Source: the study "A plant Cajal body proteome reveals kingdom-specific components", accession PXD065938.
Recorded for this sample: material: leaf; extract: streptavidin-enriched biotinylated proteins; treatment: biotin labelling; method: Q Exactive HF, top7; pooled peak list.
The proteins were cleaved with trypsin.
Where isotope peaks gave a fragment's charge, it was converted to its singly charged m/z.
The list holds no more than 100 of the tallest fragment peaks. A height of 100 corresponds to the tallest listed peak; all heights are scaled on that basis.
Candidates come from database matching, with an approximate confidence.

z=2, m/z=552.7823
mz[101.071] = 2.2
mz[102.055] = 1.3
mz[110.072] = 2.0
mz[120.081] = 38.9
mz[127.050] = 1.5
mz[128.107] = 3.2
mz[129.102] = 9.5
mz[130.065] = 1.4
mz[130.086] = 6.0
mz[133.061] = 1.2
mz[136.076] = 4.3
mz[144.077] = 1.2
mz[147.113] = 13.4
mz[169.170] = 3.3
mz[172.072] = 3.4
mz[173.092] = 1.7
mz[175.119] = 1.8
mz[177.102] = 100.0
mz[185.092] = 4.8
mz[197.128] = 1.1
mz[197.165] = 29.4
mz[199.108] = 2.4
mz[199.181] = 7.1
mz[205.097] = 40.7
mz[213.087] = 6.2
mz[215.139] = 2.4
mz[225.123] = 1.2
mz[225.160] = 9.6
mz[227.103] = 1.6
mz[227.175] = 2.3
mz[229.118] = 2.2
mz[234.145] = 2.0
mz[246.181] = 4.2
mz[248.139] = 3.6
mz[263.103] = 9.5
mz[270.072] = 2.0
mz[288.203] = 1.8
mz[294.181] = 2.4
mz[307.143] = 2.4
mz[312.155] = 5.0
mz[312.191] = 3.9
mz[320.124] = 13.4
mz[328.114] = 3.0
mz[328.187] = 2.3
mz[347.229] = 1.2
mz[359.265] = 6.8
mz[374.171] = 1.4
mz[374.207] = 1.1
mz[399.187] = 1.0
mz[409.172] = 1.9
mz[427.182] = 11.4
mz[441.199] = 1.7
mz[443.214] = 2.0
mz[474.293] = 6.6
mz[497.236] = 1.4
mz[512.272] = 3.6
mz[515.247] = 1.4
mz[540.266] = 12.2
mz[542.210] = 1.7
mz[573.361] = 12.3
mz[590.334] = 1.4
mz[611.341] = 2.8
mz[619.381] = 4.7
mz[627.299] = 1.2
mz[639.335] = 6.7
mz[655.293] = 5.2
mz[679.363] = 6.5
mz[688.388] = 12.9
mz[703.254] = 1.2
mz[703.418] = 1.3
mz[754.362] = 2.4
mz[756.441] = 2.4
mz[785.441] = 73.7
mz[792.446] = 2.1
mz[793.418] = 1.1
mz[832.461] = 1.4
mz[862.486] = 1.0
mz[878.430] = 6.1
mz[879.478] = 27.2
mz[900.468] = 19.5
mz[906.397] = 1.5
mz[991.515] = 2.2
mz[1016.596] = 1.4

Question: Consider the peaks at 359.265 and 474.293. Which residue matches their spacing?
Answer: The gap comes to 115.028. The residue that fits is aspartate (D), residue mass 115.027.

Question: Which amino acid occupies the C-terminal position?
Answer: That is lysine (K).

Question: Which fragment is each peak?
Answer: a2+ 177.102; y7+ 785.441; b2+ 205.097; immonium F 120.081; y8+ 900.468; y1+ 147.113; b3+ 320.124; y6+ 688.388; y5+ 573.361; int PDVDL 540.266; int DPDV 427.182; y1-H2O+ 129.102; int FD 263.103; y3+ 359.265; int PDVDLV 639.335; y4+ 474.293; int DP 213.087; y1-NH3+ 130.086; int PDV 312.155; int DP-CO 185.092; y2+ 246.181; int DPD 328.114; int VDL 328.187; int DL 229.118; int DVDL 443.214

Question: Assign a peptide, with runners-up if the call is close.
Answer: GFDPDVDLVK [very high]

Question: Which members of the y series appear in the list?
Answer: y1, y2, y3, y4, y5, y6, y7 and y8.

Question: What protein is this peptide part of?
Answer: 4-hydroxy-3-methylbut-2-enyl diphosphate reductase (LOC104248152, A0A1U7YV61, Nicotiana sylvestris), residues 291 to 300; number of other genes with the same peptide: 4.